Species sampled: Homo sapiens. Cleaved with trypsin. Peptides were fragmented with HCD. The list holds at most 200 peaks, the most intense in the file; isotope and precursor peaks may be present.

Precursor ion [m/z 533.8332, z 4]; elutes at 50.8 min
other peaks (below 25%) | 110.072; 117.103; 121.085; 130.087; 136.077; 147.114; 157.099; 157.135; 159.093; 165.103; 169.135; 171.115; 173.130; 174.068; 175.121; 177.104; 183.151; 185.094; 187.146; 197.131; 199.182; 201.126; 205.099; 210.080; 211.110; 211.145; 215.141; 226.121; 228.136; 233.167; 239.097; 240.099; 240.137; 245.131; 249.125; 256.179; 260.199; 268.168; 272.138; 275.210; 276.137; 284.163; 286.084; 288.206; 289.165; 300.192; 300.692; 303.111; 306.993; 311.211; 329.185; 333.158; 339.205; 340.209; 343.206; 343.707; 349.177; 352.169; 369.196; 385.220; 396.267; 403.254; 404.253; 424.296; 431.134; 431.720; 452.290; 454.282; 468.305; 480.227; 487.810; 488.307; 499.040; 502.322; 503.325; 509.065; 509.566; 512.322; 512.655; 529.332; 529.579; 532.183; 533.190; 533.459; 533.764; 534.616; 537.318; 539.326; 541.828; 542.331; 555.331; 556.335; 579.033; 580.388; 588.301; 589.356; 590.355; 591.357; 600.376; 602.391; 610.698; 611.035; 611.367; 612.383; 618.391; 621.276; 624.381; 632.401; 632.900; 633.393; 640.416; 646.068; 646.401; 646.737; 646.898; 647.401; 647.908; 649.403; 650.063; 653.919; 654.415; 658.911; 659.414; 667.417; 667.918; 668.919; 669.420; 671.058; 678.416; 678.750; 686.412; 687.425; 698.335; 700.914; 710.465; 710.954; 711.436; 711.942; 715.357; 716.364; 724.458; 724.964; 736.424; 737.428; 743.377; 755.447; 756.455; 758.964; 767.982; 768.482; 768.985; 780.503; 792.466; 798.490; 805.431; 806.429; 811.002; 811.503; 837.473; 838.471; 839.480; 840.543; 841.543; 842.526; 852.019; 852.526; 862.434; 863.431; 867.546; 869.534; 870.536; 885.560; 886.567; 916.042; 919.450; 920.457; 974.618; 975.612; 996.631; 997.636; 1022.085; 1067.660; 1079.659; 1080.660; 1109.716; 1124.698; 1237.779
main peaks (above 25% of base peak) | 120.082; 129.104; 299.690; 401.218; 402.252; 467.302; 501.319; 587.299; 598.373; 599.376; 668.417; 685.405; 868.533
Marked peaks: 598.37 = y5 | 120.08 = b2-NH3++ | 299.69 = y5++ | 668.42 = b6 | 685.41 = y6 | 868.53 = b8 | 402.25 = y3 | 599.38 = y5 isotope | 501.32 = y4 | 667.92 = b13++ | 869.53 = b8 isotope | 175.12 = y1 | 300.19 = y5++ isotope | 343.21 = y6++ | 339.21 = internal PLGA | 996.63 = b9 | 840.54 = a8 | 169.14 = internal VP-CO | 183.15 = internal PL-CO | 724.46 = b14++ | 228.14 = internal LN | 686.41 = y6 isotope | 755.45 = b7 | 512.32 = b15+++ | 669.42 = b6 isotope | 555.33 = b5 | 256.18 = b2 | 201.13 = internal LS | 197.13 = internal VP | 268.17 = internal PLG | 211.15 = internal PL | 724.96 = b14++ isotope | 185.09 = internal SP | 997.64 = b9 isotope | 632.40 = b12++ | 173.13 = internal LS-CO | 841.54 = a8 isotope | 403.25 = y3 isotope | 529.33 = p-H2O++++ | 502.32 = y4 isotope | 289.17 = y2 | 600.38 = y5 2nd isotope | 512.66 = b15+++ isotope | 870.54 = b8 2nd isotope | 343.71 = y6++ isotope | 452.29 = internal PLGAI | 767.98 = b15++ | 157.10 = internal SP-CO | 454.28 = b4 | 329.19 = internal GAIS | 768.48 = b15++ isotope | 537.32 = b5-H2O | 284.16 = internal SPV | 187.15 = internal TL-CO | 756.46 = b7 isotope | 529.58 = p-NH3++++ | 539.33 = internal PLGAIS | 632.90 = b12++ isotope | 300.69 = y5++ 2nd isotope | 272.14 = y2-NH3 | 171.12 = internal LG | 624.38 = y12-NH3++ | 396.27 = internal KPLG | 659.41 = y19+++ | 758.96 = b15-H2O++ | 215.14 = internal TL | 340.21 = internal PLGA isotope | 640.42 = a6 | 556.34 = b5 isotope | 658.91 = b13-H2O++ | 385.22 = y3-NH3 | 798.49 = y7 | 768.99 = b15++ 2nd isotope
Top hit: RVPTTLSIKPLGAISPVLNR
Confidence: 0.99
Molecular formula: C96H170N28O26
Calculated mass: 2131.2841 Da
Error: +9.2 ppm
Backbone bonds with an ion: 16 of 19
Protein match: PDZ domain-containing protein 8 (PDZD8, Q8NEN9)
Protein positions: 524-543
Residues whose order the peaks leave open: P3-T4, P10-G12